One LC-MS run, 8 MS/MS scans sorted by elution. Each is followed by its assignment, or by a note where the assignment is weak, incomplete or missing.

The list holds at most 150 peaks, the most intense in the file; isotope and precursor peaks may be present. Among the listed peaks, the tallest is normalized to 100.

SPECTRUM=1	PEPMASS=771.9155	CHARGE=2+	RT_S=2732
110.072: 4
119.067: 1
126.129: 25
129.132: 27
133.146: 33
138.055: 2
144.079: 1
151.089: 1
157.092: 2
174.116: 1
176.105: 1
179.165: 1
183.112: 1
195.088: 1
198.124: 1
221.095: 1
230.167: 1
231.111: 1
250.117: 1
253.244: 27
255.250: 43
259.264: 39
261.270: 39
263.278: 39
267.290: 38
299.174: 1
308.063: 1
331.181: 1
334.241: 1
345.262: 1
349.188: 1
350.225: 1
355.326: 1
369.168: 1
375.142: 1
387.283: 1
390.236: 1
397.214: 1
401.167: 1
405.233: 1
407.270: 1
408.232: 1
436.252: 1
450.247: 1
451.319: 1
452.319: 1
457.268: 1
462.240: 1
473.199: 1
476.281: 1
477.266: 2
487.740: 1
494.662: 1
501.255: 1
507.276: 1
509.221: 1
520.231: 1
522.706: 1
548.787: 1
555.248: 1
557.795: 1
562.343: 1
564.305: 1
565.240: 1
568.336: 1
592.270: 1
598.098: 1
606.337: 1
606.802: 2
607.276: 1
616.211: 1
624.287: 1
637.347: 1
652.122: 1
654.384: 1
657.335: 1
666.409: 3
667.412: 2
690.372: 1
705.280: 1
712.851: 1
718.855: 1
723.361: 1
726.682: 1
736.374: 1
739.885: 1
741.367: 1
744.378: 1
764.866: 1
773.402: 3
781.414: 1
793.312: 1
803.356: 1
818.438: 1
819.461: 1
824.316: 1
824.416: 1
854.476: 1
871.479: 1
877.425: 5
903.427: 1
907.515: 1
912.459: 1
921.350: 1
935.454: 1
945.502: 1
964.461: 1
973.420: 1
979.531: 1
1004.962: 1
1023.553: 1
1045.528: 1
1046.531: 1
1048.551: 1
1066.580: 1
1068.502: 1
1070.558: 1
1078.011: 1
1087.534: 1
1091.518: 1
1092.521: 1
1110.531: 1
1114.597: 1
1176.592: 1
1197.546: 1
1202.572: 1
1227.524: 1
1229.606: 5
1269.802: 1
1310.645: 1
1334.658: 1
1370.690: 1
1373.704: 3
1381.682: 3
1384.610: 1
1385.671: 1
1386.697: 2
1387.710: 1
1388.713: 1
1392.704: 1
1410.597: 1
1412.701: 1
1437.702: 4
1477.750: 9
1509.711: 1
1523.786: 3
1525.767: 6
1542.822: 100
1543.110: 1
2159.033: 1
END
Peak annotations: 451.32 is y1+ | 666.41 is y3+ | 979.53 is y6+ | 1066.58 is y7+ | 477.27 is b2+ | 564.31 is b3+ | 877.43 is b6+ | 964.46 is b7+ | 1048.55 is y7-H2O+ | 744.38 is b5-H2O+ | 334.24 is a1+ | 126.13 is tag reporter | 129.13 is tag reporter | 133.15 is tag reporter | 452.32 is y1+ M+1 | 667.41 is y3+ M+1
ID: (tmtpro)-GDSPTDSQK(tmtpro) [90%]
Chemical formula: C52[13C]14H109N13[15N]4O24; Cleavages seen: 5 of 8; Measured neutral mass: 1541.816 Da

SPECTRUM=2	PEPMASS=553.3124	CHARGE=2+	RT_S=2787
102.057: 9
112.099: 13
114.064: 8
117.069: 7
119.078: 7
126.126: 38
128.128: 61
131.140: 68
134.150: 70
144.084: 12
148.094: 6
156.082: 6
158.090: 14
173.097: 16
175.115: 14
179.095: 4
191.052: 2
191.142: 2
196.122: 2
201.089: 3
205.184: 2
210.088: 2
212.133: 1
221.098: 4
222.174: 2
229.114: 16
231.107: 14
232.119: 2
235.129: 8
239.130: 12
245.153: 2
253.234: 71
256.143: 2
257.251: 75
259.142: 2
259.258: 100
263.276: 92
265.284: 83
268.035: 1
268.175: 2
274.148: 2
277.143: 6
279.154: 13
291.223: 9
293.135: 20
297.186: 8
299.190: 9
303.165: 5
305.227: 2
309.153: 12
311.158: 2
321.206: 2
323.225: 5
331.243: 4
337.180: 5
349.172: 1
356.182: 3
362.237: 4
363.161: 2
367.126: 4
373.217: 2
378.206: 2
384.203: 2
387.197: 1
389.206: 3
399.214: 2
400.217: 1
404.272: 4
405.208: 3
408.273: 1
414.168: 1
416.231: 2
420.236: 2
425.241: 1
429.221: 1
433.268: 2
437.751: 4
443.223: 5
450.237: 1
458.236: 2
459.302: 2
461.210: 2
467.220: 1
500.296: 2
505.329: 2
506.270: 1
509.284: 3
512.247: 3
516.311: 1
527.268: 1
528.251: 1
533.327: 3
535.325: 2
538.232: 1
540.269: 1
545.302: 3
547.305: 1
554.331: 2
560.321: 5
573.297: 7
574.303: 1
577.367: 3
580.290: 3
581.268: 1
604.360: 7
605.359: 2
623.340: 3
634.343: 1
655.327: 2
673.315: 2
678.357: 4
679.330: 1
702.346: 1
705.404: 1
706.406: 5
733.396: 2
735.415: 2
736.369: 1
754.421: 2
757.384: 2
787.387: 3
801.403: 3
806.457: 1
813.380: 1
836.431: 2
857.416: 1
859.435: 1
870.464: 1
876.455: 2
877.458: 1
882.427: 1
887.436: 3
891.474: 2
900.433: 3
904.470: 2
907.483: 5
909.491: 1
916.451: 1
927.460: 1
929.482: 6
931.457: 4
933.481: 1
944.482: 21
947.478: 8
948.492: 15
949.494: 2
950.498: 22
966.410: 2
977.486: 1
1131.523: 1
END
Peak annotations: 175.12 is y1+ | 373.22 is y3+ | 573.30 is y5+ | 702.35 is y6+ | 533.33 is b2+ | 604.36 is b3+ | 733.40 is b4+ | 158.09 is y1-NH3+ | 505.33 is a2+ | 705.40 is a4+ | 126.13 is tag reporter | 128.13 is tag reporter | 131.14 is tag reporter | 134.15 is tag reporter | 574.30 is y5+ M+1 | 605.36 is b3+ M+1
ID: (tmtpro)-VEAETPR [70%]
Measured neutral mass: 1104.610 Da

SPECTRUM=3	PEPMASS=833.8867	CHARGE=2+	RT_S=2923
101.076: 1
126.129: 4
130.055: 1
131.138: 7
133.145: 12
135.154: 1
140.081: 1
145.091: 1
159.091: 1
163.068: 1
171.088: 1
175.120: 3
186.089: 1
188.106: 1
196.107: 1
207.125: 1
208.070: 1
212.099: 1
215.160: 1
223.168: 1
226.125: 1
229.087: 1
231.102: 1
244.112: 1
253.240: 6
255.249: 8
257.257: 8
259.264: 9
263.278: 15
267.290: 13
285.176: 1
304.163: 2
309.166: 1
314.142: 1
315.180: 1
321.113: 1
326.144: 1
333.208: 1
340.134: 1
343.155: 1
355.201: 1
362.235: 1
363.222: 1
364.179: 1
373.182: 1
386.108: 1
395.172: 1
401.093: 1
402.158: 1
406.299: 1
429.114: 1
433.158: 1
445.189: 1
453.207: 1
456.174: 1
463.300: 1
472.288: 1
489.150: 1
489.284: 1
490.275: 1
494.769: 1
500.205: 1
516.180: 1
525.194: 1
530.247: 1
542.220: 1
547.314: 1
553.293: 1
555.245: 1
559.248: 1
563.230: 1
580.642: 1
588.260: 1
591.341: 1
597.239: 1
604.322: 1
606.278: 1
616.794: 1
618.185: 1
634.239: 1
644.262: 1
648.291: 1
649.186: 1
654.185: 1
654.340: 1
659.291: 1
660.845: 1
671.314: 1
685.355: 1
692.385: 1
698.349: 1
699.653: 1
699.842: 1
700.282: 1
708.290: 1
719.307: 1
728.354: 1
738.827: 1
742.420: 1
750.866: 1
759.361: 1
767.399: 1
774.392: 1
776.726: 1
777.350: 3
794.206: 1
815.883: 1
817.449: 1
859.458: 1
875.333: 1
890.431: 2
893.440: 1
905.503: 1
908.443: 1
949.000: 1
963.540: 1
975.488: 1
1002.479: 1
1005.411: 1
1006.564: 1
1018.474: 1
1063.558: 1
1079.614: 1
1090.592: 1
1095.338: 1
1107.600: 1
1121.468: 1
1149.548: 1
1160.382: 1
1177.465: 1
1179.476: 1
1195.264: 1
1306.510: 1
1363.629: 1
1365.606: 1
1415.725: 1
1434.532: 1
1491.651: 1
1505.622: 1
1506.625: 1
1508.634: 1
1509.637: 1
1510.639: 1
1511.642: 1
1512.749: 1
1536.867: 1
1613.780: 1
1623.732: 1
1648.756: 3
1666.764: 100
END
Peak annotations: 175.12 is y1+ | 304.16 is y2+ | 648.29 is y6+ | 777.35 is y7+ | 1177.47 is y11+ | 362.24 is b1+ | 547.31 is b3+ | 890.43 is b6+ | 1363.63 is b11+ | 402.16 is y3-NH3+ | 875.33 is y8-NH3+ | 1005.41 is y9-H2O+ | 644.26 is y12-H2O++ | 472.29 is b2-H2O+ | 1666.76 is p+ | 126.13 is tag reporter | 131.14 is tag reporter | 133.15 is tag reporter | 135.15 is tag reporter
ID: (tmtpro)-GQGPMDEGTADER [90%]
Chemical formula: C60[13C]7H108N18[15N]2O27S; Cleavages seen: 7 of 12; Measured neutral mass: 1665.759 Da

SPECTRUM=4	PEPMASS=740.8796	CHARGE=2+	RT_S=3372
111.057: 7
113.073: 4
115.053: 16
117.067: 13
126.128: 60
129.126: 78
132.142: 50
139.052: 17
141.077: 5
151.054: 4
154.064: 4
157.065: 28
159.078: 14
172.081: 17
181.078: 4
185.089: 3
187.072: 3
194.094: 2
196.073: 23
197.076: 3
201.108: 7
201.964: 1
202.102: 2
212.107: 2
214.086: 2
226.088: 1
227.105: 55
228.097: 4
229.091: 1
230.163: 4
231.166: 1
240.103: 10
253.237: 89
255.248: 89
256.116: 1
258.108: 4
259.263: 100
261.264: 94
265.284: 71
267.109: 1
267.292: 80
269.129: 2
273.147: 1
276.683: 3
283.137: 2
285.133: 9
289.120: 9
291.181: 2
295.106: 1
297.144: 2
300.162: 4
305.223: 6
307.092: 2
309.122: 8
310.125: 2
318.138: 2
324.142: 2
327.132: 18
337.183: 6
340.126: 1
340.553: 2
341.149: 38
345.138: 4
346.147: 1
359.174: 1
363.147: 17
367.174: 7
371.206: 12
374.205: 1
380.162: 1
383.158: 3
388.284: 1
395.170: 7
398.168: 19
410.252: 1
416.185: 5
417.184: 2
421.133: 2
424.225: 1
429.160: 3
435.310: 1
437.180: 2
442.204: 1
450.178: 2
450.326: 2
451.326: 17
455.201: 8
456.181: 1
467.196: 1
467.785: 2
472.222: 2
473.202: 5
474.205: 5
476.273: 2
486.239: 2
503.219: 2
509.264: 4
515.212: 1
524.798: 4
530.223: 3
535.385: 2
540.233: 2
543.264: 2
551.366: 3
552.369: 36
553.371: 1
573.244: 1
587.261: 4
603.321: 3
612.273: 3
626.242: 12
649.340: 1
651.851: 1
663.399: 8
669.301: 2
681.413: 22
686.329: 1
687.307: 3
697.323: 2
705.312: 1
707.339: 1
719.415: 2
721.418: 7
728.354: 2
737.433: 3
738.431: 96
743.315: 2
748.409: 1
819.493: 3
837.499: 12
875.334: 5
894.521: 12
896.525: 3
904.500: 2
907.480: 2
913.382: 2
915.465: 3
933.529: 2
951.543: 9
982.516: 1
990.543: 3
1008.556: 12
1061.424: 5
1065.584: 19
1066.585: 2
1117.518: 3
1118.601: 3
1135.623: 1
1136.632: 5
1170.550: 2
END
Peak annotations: 451.33 is y1+ | 552.37 is y2+ | 681.41 is y3+ | 738.43 is y4+ | 837.50 is y5+ | 894.52 is y6+ | 951.54 is y7+ | 476.27 is y7++ | 1008.56 is y8+ | 1065.58 is y9+ | 1136.63 is y10+ | 258.11 is b3+ | 345.14 is b4+ | 416.19 is b5+ | 473.20 is b6+ | 530.22 is b7+ | 663.40 is y3-H2O+ | 721.42 is y4-NH3+ | 819.49 is y5-H2O+ | 933.53 is y7-H2O+ | 990.54 is y8-H2O+ | 1118.60 is y10-H2O+ | 603.32 is y11-H2O++ | 327.13 is b4-H2O+ | 398.17 is b5-H2O+ | 626.24 is b9-H2O+ | 229.09 is internal GGGG | 126.13 is tag reporter | 129.13 is tag reporter | 132.14 is tag reporter | 553.37 is y2+ M+1 | 1066.59 is y9+ M+1
ID: (ac)-AGSSAGGGGVGETK(tmtpro) [99%]
Chemical formula: C54[13C]7H102N16[15N]2O24; Cleavages seen: 11 of 13; Measured neutral mass: 1479.745 Da

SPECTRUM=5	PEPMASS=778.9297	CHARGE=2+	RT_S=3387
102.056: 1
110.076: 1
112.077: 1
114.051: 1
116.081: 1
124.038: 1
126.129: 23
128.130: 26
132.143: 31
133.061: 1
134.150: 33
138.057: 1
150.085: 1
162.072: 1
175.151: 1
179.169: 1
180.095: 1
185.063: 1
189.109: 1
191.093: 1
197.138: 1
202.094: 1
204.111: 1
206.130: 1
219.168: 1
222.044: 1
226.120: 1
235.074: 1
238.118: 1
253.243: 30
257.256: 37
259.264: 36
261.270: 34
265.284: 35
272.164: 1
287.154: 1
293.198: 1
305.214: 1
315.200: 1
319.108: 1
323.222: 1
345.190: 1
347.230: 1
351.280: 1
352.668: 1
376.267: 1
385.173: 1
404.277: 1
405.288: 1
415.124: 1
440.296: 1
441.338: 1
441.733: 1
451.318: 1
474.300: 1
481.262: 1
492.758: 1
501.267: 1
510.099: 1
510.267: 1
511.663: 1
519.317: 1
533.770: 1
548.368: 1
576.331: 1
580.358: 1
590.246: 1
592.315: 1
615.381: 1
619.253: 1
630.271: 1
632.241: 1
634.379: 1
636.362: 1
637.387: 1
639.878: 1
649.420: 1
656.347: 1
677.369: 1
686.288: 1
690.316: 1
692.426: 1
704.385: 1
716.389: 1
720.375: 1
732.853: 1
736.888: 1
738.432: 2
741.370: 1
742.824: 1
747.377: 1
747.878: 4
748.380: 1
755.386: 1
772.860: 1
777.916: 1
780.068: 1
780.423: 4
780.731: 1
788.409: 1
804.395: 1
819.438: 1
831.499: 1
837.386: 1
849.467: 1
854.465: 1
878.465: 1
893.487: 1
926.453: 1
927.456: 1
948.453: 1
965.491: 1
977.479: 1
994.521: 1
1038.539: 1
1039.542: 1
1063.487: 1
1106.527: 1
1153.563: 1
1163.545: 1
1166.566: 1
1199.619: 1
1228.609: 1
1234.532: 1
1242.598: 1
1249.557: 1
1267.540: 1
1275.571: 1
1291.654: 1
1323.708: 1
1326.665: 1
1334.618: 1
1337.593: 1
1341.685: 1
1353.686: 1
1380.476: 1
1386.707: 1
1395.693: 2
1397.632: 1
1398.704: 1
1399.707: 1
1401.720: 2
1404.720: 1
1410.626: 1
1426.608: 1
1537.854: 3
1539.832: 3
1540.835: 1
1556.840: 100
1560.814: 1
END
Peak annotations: 451.32 is y1+ | 580.36 is y2+ | 637.39 is y3+ | 738.43 is y4+ | 1038.54 is y7+ | 1153.56 is y8+ | 404.28 is b1+ | 519.32 is b2+ | 576.33 is b3+ | 704.39 is b4+ | 977.48 is b7+ | 1106.53 is b8+ | 1556.84 is p+ | 102.06 is imm E | 305.21 is cleaved tag | 126.13 is tag reporter | 128.13 is tag reporter | 132.14 is tag reporter | 134.15 is tag reporter | 1039.54 is y7+ M+1
ID: (tmtpro)-VDGQDTGEK(tmtpro) [90%]
Chemical formula: C53[13C]14H111N13[15N]4O24; Cleavages seen: 8 of 8; Measured neutral mass: 1555.845 Da

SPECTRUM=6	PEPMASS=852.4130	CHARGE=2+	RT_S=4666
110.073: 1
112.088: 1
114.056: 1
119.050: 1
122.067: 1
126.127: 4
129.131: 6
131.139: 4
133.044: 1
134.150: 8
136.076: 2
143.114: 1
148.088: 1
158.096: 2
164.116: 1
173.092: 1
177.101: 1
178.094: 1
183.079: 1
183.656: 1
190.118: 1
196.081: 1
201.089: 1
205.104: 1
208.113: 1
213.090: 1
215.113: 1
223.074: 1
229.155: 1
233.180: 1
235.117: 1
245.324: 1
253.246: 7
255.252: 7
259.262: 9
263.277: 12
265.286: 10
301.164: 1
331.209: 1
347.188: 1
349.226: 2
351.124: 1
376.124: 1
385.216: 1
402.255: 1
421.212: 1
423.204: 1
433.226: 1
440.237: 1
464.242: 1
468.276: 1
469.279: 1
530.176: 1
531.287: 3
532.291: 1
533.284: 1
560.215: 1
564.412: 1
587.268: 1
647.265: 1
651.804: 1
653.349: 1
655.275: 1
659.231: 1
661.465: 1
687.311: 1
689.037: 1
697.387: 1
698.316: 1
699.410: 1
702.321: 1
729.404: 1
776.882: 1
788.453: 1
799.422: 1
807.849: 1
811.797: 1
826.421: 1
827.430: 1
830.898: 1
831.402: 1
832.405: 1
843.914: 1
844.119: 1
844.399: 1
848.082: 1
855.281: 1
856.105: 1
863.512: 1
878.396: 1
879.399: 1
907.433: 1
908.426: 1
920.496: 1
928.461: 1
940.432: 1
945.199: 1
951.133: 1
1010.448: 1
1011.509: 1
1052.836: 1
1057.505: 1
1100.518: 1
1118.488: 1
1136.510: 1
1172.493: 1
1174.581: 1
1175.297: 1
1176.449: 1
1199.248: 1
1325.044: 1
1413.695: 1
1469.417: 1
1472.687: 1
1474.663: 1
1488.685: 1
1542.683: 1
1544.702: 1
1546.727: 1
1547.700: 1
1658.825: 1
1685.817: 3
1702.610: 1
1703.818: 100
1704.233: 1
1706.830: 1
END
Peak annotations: 331.21 is y3+ | 531.29 is y5+ | 878.40 is y8+ | 468.28 is b1+ | 697.39 is b3+ | 826.42 is b4+ | 1472.69 is b10+ | 215.11 is y2-NH3+ | 385.22 is y4-NH3+ | 1118.49 is y10-NH3+ | 843.91 is p-NH3++ | 1703.82 is p+ | 112.09 is imm R-NH3 | 136.08 is imm Y | 126.13 is tag reporter | 129.13 is tag reporter | 131.14 is tag reporter | 134.15 is tag reporter | 469.28 is b1+ M+1 | 532.29 is y5+ M+1 | 827.43 is b4+ M+1 | 879.40 is y8+ M+1
ID: (tmtpro)-YTQETMDEAVGR [60%]
Measured neutral mass: 1702.811 Da

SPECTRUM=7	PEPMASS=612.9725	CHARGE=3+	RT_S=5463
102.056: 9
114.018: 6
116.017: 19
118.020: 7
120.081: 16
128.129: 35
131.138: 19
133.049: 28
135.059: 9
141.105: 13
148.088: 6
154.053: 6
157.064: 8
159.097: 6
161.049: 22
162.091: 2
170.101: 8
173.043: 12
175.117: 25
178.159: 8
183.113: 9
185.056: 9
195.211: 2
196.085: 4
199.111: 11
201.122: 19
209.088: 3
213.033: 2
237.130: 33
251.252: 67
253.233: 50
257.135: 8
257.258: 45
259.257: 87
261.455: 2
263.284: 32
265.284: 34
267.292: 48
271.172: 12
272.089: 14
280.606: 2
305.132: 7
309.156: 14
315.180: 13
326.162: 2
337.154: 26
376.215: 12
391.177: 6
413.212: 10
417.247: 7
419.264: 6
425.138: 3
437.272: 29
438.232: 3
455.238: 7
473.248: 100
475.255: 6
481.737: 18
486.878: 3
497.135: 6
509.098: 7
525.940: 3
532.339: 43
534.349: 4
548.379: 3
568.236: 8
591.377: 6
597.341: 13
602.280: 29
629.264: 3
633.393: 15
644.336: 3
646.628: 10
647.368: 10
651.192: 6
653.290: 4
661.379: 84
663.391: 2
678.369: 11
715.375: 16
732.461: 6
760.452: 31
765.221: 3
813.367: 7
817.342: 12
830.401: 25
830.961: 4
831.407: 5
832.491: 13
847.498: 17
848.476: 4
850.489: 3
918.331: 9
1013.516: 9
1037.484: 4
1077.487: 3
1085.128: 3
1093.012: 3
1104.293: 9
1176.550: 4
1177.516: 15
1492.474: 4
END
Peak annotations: 175.12 is y1+ | 473.25 is y5+ | 237.13 is y5++ | 602.28 is y6+ | 715.38 is y7+ | 830.40 is y8+ | 1176.55 is y11+ | 653.29 is y12++ | 419.26 is b1+ | 532.34 is b2+ | 661.38 is b3+ | 760.45 is b4+ | 847.50 is b5+ | 455.24 is y5-H2O+ | 813.37 is y8-NH3+ | 633.39 is a3+ | 732.46 is a4+ | 102.06 is imm E | 128.13 is tag reporter | 131.14 is tag reporter | 831.41 is y8+ M+1
ID: (tmtpro)-NLEVSC(cam)DLEPGGSR [99%]
Chemical formula: C69[13C]7H126N20[15N]2O28S; Cleavages seen: 10 of 13; Measured neutral mass: 1835.896 Da

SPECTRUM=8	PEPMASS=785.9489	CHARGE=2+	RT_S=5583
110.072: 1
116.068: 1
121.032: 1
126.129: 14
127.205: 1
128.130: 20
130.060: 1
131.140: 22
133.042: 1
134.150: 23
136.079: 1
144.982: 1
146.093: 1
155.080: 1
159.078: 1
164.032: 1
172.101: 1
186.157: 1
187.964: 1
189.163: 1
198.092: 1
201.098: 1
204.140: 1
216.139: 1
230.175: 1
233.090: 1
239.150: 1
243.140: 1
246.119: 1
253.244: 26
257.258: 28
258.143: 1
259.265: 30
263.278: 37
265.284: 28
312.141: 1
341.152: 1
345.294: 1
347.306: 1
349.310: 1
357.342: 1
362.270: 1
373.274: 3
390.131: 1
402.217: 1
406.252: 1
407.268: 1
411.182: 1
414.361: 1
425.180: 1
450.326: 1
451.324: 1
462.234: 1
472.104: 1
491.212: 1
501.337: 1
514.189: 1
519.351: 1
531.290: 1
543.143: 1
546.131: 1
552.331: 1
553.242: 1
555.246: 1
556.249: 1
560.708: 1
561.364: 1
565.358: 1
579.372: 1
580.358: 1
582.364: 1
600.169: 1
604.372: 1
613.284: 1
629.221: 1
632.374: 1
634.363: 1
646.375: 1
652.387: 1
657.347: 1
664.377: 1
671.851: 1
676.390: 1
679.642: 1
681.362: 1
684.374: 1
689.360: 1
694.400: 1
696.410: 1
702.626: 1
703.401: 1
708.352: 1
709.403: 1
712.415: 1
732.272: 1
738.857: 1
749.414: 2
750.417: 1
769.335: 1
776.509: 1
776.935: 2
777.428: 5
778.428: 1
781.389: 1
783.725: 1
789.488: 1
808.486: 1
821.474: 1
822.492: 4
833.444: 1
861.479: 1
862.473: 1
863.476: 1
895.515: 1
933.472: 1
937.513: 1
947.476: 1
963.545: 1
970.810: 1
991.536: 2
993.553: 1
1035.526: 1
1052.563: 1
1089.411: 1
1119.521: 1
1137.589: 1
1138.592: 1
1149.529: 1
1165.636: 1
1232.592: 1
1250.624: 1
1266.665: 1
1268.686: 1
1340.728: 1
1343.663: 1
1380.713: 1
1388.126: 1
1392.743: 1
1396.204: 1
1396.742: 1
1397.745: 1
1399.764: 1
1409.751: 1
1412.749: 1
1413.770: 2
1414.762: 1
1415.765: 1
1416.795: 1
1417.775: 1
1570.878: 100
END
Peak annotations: 451.32 is y1+ | 580.36 is y2+ | 709.40 is y3+ | 822.49 is y4+ | 937.51 is y5+ | 1052.56 is y6+ | 1165.64 is y7+ | 519.35 is b2+ | 634.36 is b3+ | 749.41 is b4+ | 862.47 is b5+ | 991.54 is b6+ | 1035.53 is y6-NH3+ | 501.34 is b2-H2O+ | 776.94 is p-H2O++ | 777.43 is p-NH3++ | 1570.88 is p+ | 126.13 is tag reporter | 128.13 is tag reporter | 131.14 is tag reporter | 134.15 is tag reporter | 750.42 is b4+ M+1 | 863.48 is b5+ M+1
ID: (tmtpro)-TIDDLEEK(tmtpro) [80%] or (tmtpro)-DLSELEEK(tmtpro) [10%]
Measured neutral mass: 1569.883 Da

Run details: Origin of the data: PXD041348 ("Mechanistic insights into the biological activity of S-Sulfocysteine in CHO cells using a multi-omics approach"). This sample is of Cricetulus griseus origin. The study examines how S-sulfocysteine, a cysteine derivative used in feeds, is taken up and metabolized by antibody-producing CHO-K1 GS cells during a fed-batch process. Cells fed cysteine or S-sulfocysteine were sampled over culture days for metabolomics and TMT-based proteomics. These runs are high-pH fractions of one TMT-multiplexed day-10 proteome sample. The sample: run type: fraction series; strain: CHO-K1 GS; material: cells; extract: tryptic peptides, high pH reversed-phase fraction; fraction: fraction 1. The peptides come from proteins digested with trypsin. The spectra were recorded on timsTOF Pro.